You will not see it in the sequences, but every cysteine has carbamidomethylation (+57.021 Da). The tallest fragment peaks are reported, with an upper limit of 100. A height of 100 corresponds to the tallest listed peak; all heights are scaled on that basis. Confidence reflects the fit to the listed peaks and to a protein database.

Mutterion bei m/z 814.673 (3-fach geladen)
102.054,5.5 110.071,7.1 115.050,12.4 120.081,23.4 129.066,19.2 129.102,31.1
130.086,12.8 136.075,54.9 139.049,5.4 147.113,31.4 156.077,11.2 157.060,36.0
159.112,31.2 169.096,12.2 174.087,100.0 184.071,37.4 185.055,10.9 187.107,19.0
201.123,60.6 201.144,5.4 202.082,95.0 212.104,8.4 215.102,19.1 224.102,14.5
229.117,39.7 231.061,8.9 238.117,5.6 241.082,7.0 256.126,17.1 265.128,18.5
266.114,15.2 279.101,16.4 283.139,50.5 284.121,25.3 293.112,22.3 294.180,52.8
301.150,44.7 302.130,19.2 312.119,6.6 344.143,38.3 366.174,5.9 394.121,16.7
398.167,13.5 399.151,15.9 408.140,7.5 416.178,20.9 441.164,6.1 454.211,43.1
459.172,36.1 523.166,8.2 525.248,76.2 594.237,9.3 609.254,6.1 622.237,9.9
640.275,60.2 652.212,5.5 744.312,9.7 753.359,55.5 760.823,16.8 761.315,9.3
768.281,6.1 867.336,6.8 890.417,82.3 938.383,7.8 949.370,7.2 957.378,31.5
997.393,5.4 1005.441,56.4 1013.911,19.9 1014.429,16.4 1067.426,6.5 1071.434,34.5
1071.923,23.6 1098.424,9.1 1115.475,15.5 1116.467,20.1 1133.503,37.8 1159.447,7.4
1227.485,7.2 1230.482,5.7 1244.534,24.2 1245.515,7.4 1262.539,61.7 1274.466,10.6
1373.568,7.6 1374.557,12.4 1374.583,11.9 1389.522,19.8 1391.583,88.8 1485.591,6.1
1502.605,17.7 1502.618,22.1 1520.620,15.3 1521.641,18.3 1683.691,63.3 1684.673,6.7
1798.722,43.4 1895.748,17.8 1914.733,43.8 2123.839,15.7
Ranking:
  NSVDLDDYEEEQDHLDACFK | 99%
Modified residues: only the fixed ones
Calculated monoisotopic mass: 2440.9965 Da
Matched intensity: 78%
Bond coverage: 18 of 19
Order taken from the database: N1-S2
Annotation:
102.054 → E immonium
110.071 → H immonium
120.081 → F immonium
129.102 → y1-H2O+
130.086 → y1-NH3+
136.075 → Y immonium
147.113 → y1+
159.112 → internal SV-CO
169.096 → internal SV-H2O
174.087 → a2+
184.071 → b2-H2O+
185.055 → b2-NH3+
187.107 → internal SV
201.123 → internal DL-CO
202.082 → b2+
215.102 → internal VD
229.117 → internal DL
231.061 → internal DD
283.139 → b3-H2O+
284.121 → b3-NH3+
293.112 → internal YE
294.180 → y2+
301.150 → b3+
344.143 → internal DLD
366.174 → internal DHL
394.121 → internal DDY
398.167 → b4-H2O+
399.151 → b4-NH3+
408.140 → internal DYE
416.178 → b4+
454.211 → y3+
459.172 → internal DLDD
523.166 → internal DDYE
525.248 → y4+
640.275 → y5+
753.359 → y6+
760.823 → y12++
890.417 → y7+
957.378 → y15++
1005.441 → y8+
1013.911 → y16++
1071.434 → y17++
1116.467 → y9-NH3+
1133.503 → y9+
1244.534 → y10-H2O+
1245.515 → y10-NH3+
1262.539 → y10+
1373.568 → y11-H2O+
1374.557 → y11-NH3+
1391.583 → y11+
1502.618 → y12-H2O+
1520.620 → y12+
1683.691 → y13+
1798.722 → y14+
1895.748 → y15-H2O+
2123.839 → y17-H2O+

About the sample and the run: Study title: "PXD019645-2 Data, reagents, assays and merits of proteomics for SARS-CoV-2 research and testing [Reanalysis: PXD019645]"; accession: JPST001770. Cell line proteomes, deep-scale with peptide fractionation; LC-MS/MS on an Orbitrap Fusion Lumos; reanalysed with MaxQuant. The protease used was trypsin. Tandem mass spectra were obtained on Orbitrap Fusion Lumos.